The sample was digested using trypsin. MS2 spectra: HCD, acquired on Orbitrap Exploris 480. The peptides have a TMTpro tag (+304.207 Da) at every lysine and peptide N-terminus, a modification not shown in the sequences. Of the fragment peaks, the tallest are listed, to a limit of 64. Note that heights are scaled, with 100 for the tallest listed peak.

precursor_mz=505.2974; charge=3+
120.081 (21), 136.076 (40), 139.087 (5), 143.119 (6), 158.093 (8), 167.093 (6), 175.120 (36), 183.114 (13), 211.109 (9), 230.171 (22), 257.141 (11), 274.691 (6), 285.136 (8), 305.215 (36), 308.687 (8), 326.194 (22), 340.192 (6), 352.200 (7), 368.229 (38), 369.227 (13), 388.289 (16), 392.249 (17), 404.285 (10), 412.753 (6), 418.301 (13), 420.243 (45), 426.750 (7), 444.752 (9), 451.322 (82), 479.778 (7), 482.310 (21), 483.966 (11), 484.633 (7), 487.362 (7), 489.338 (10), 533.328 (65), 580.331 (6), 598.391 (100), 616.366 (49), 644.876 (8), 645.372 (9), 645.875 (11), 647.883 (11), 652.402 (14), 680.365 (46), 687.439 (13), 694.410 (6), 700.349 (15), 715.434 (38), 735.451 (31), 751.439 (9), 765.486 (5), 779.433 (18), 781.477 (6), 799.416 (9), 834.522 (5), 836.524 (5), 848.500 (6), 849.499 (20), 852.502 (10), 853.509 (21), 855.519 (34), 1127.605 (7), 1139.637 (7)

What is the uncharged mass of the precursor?
1512.870 Da, from (m/z − 1.00728) × 3.

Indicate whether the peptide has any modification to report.
Yes. Modification(s): oxidation on M3.

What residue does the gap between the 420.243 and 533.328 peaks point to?
Spacing 113.085 -> leucine or isoleucine (L/I), residue mass 113.084.

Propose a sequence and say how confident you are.
DIM[+15.9949]VHFK, 99%

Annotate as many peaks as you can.
y2 598.39; y1 451.32; b2 533.33; b3-CH4SO 616.37; b3 680.37; b1 420.24; y3++ 368.23; b4-CH4SO 715.43; intact tag 305.22; y3 735.45; Imm-F 120.08; b4 779.43; a1 392.25; precursor-CH4SO+++ 483.97; HF-CO internal 257.14; a4 751.44; HF internal 285.14; y4 834.52

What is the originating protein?
Cullin-4A (Cul4a, Q3TCH7), residues 503 to 509.

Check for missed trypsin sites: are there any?
Zero.

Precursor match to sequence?
Using the theoretical m/z of 505.2946, one obtains an error of +5.5 ppm.